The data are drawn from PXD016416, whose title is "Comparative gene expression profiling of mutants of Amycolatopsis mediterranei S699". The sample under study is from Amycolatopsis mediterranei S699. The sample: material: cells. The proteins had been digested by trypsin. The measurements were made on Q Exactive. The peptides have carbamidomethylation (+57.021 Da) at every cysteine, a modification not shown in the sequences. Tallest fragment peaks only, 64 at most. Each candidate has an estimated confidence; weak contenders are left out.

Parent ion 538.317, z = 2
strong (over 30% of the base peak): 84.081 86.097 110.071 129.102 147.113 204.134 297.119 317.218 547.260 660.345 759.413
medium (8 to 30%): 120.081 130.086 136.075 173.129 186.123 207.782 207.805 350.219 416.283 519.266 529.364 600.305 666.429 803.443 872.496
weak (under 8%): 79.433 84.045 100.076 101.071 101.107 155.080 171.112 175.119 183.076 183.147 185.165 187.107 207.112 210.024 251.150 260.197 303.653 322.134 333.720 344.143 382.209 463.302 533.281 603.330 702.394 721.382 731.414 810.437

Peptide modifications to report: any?
Yes, cyclisation to pyroglutamate on the N-terminus.

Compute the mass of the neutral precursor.
That works out to 1074.619 Da: (m/z − 1.00728) × 2.

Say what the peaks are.
147.11 -> y1 +K, 204.13 -> y2 +G, 317.22 -> y3 +I, 416.28 -> y4 +V, 529.36 -> y5 +L, 666.43 -> y6 +H, 333.72 -> y6 2+, 183.08 -> b2 +[-17.0265]-QA, 297.12 -> b3 +N, 547.26 -> b5 +LH, 660.35 -> b6 +L, 759.41 -> b7 +V, 872.50 -> b8 +I, 129.10 -> y1-H2O, 130.09 -> y1-NH3, 186.12 -> y2-H2O, 187.11 -> y2-NH3, 84.05 -> a1, 155.08 -> a2, 519.27 -> a5, 731.41 -> a7, 171.11 -> internal IG, 251.15 -> internal LH, 350.22 -> internal HLV, 463.30 -> internal LHLV, 84.08 -> immonium K-NH3, 86.10 -> immonium L/I, 101.07 -> immonium Q, 101.11 -> immonium K, 110.07 -> immonium H

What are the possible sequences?
[-17.0265]-QANLHLVIGK (confidence 99%)

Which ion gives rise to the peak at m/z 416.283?
m/z 416.283 is labelled y4, which refers to the last 4 residues (VIGK), charge 1+.

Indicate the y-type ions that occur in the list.
y1, y2, y3, y4, y5 and y6.

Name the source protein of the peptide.
Large ribosomal subunit protein uL1 (rplA, A0A9R0NR46), residues 168 to 177.

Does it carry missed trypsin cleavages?
No missed cleavages.